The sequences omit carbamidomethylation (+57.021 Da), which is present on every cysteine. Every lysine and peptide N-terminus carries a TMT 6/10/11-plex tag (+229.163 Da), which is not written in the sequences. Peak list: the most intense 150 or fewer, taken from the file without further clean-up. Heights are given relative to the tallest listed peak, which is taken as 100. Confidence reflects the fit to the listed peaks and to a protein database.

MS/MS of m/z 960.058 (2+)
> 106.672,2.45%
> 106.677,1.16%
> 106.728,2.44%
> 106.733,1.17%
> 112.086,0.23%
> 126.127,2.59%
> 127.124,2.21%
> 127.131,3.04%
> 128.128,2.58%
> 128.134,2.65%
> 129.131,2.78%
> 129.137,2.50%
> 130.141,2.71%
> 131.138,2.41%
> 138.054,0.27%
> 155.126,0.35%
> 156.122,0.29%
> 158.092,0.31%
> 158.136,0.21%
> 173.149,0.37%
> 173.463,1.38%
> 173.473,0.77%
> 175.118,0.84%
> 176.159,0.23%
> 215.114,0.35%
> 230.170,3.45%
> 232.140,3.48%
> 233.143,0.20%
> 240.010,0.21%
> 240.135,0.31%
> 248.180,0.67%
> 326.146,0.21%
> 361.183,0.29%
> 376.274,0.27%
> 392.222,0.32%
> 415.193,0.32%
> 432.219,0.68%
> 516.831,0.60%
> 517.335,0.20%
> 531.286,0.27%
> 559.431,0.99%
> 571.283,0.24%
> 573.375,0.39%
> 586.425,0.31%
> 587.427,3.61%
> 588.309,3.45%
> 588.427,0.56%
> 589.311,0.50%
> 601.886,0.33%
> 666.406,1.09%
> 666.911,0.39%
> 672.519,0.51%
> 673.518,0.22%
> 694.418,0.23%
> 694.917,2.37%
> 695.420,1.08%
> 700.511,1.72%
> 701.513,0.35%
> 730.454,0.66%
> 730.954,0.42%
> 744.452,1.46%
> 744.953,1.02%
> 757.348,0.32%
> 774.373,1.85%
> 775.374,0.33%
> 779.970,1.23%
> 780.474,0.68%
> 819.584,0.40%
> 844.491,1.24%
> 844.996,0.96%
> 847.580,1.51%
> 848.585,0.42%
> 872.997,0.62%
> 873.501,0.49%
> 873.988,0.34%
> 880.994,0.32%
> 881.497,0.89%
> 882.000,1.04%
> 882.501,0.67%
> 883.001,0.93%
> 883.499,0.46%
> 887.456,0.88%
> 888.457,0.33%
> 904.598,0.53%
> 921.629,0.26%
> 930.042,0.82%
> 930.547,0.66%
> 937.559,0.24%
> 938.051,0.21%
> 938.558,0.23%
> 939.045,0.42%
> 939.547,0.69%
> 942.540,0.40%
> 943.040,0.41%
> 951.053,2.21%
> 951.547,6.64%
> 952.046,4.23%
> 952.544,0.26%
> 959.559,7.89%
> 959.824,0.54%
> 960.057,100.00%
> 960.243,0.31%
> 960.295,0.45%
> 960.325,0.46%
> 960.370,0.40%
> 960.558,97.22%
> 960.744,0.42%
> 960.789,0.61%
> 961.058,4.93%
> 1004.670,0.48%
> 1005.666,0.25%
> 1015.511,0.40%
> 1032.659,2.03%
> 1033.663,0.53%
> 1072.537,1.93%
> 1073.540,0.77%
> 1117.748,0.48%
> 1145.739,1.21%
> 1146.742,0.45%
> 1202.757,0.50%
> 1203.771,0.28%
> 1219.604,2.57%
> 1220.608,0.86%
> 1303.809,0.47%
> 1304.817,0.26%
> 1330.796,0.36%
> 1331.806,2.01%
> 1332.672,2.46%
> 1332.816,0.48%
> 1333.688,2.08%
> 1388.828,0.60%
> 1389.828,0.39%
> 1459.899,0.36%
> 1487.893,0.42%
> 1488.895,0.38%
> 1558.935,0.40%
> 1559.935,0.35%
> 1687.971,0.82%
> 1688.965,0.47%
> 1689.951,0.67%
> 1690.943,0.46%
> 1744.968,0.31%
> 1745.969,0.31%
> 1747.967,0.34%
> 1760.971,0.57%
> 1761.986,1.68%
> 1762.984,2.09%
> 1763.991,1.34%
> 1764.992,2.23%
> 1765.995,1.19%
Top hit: KLFGQIGEGVAEGR (confident)
Modifications: only the fixed ones
Formula: C80[13C]8H145N21[15N]2O24
Theoretical neutral mass: 1918.1042 Da
Bonds covered: 13 of 13
Labelled peaks: {"960.057": "p(2+)", "951.547": "p-NH3(2+)", "952.046": "p-NH3(2+)+i", "587.427": "b1", "232.140": "y2", "230.170": "intact tag", "588.309": "y6", "127.131": "reporter", "129.131": "reporter", "130.141": "reporter", "128.134": "reporter", "126.127": "reporter", "128.128": "reporter", "1219.604": "y12", "129.137": "reporter", "131.138": "reporter", "694.917": "b9(2+)", "127.124": "reporter", "951.053": "p-H2O(2+)", "1032.659": "b5", "1331.806": "b8", "1072.537": "y11", "774.373": "y8", "700.511": "b2", "847.580": "b3", "744.452": "b10(2+)", "844.491": "b12(2+)", "779.970": "b11(2+)", "1145.739": "b6", "666.406": "b8(2+)", "695.420": "b9(2+)+i", "744.953": "b10(2+)+i", "559.431": "a1", "844.996": "b12(2+)+i", "887.456": "y9", "1220.608": "y12+i", "175.118": "y1", "1687.971": "b12", "1073.540": "y11+i", "432.219": "y4", "780.474": "b11(2+)+i", "872.997": "b13(2+)", "1388.828": "b9", "588.427": "b1+i", "904.598": "b4", "1033.663": "b5+i", "672.519": "a2", "1202.757": "b7", "589.311": "y6+i", "873.501": "b13(2+)+i", "1332.816": "b8+i", "1004.670": "a5", "1117.748": "a6", "1303.809": "a8", "1688.965": "b12+i", "1146.742": "b6+i", "848.585": "b3+i", "1487.893": "b10", "819.584": "a3", "1015.511": "y10", "1558.935": "b11", "666.911": "b8(2+)+i", "1389.828": "b9+i", "1488.895": "b10+i", "1459.899": "a10", "701.513": "b2+i", "1559.935": "b11+i", "215.114": "y2-NH3", "601.886": "b7(2+)", "775.374": "y8+i", "888.457": "y9+i", "415.193": "y4-NH3", "757.348": "y8-NH3", "158.092": "y1-NH3", "361.183": "y3", "531.286": "y5", "1304.817": "a8+i", "952.544": "p-NH3(2+)+2i", "1005.666": "a5+i", "571.283": "y6-NH3", "112.086": "imm. R-NH3", "673.518": "a2+i", "233.143": "y2+i"}

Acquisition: Sample from Thermochaetoides thermophila. Conditions of this sample: strain: CGMCC 3.17990; material: mycelium; medium: CCM medium; time: 3 days growth; temperature: 30, 50 and 55 °C mixed in one TMT set; fraction: 16. The enzyme used for digestion was trypsin. Run on Q Exactive Plus, fragmented with HCD.